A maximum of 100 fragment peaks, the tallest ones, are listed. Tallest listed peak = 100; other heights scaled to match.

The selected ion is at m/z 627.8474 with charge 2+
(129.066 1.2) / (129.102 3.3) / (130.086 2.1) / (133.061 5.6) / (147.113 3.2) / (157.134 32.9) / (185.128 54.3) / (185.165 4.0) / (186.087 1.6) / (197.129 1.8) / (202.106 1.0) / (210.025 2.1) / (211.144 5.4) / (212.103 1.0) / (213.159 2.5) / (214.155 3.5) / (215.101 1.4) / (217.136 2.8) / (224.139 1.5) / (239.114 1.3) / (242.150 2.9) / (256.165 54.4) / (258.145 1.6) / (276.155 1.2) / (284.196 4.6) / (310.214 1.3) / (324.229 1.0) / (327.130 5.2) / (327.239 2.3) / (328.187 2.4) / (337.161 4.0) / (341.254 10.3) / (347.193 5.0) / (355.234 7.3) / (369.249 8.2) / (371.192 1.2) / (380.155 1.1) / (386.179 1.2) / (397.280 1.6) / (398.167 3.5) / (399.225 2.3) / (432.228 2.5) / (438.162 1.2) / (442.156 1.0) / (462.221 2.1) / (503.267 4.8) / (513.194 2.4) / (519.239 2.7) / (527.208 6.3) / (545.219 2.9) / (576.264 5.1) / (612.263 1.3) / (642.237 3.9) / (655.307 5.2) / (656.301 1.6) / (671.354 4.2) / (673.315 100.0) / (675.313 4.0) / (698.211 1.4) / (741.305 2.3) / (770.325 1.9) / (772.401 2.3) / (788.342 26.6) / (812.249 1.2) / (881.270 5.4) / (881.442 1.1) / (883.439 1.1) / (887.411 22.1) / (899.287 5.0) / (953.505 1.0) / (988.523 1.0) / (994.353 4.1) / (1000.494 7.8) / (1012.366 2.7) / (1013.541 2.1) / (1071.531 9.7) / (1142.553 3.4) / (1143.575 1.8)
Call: QLLQTPAPMQK [90%]
Modifications: none
Calculated mass: 1253.6802 Da
Precursor error: +0.0 ppm
Share of listed intensity explained: 8%
Backbone bonds with an ion: 6 of 10
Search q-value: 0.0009
Organism: Escherichia coli
Annotated peaks:
b3	355.234
y4	503.267
y6	671.354
a2	214.155
y1-H2O	129.102
y1	147.113
b2	242.150
y7	772.401
a3	327.239
y1-NH3	130.086
y9	1013.541
y2-NH3	258.145
b2-H2O	224.139
y8-NH3	883.439

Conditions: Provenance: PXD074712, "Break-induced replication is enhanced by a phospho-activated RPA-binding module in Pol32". The study's record names Escherichia coli and Saccharomyces cerevisiae. Conditions of this sample: material: recombinant Trx-Pol32 RBM (aa 248-264) fusion protein expressed in E. coli; treatment: in vitro kinase reaction with TAP-tagged Cdc7. Enzyme used for proteolysis: trypsin. How were the spectra acquired? On Orbitrap Exploris 480, using HCD.